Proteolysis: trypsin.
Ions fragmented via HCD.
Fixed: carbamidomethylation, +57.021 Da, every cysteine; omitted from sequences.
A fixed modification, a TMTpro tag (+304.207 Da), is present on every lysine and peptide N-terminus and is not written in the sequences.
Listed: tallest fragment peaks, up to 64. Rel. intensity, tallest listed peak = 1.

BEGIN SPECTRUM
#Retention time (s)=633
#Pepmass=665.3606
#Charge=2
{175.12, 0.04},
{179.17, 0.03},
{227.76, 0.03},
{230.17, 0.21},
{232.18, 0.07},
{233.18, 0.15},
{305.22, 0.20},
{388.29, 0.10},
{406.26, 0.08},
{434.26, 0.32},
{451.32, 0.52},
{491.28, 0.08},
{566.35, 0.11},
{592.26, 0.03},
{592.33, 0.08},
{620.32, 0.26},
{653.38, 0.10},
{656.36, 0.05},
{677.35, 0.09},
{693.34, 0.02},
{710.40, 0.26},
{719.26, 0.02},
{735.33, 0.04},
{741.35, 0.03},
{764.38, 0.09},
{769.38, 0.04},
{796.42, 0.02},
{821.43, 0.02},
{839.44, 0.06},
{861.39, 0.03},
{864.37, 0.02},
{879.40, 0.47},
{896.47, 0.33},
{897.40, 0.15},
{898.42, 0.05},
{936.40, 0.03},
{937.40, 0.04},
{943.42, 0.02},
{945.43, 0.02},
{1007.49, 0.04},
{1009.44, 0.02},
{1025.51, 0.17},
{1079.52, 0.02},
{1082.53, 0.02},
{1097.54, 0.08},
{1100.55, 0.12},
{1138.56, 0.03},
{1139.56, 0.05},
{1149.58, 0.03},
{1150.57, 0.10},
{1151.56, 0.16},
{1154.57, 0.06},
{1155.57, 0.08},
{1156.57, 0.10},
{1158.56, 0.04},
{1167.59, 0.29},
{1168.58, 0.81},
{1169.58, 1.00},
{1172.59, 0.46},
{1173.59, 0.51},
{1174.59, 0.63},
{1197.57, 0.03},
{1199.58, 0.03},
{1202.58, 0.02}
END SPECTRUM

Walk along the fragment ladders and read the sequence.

The precursor ion (m/z 665.3606, charge 2+) has a neutral mass of 1328.707 Da.

y series, C-terminal end first, starting from the mass of water plus a proton (19.018):
y1 451.32: +432.30 = K(+304.21)
y2 566.35: +115.03 = D
y3 653.38: +87.03 = S
y4 710.40: +57.02 = G
y5 839.44: +129.04 = E
y6 896.47: +57.03 = G
Spacing between the final y ion and MH+: 433.24 = E with the terminal +304.21

The b ladder begins at 1.007 (a proton) and is read from the N-terminus:
b1 434.26: +433.25 = E with the terminal +304.21
b2 491.28: +57.02 = G
b3 620.32: +129.04 = E
b4 677.35: +57.03 = G
b5 764.38: +87.03 = S
b6 879.40: +115.02 = D
From: last b ion; to: whole peptide (MH+ - H2O); difference: 432.30 = K(+304.21)

Calculated mass 1328.707 Da; matched peptide EGEGSDK.

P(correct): 0.99
Ions assigned: 451.32 (y1), 566.35 (y2), 653.38 (y3), 710.40 (y4), 839.44 (y5), 896.47 (y6), 434.26 (b1), 491.28 (b2), 620.32 (b3), 677.35 (b4), 764.38 (b5), 879.40 (b6), 821.43 (y5-H2O), 861.39 (b6-H2O), 406.26 (a1), 592.33 (a3), 656.36 (precursor-H2O 2+), 305.22 (intact tag)